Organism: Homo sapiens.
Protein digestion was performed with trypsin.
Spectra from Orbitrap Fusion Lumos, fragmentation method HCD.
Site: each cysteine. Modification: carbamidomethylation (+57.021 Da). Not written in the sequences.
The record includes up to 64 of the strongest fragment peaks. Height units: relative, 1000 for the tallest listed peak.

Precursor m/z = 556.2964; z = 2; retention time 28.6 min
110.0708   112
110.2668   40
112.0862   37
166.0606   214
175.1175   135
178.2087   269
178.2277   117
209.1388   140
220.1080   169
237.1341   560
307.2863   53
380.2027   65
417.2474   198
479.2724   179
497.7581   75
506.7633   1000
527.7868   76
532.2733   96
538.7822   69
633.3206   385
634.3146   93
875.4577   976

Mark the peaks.
110.0708 → imm. H
112.0862 → imm. R-NH3
175.1175 → y1
209.1388 → a2
237.1341 → b2
380.2027 → int. HK[+114.0429]
417.2474 → y3
479.2724 → b3
497.7581 → y7-H2O^2+
506.7633 → y7^2+
532.2733 → y4
633.3206 → y5
875.4577 → y6

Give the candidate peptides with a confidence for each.
- VHK[+114.0429]TDLER (secure, 99%)

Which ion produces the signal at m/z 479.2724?
What appears at m/z 479.2724 is b3, namely the first 3 residues (VHK), charge 1+.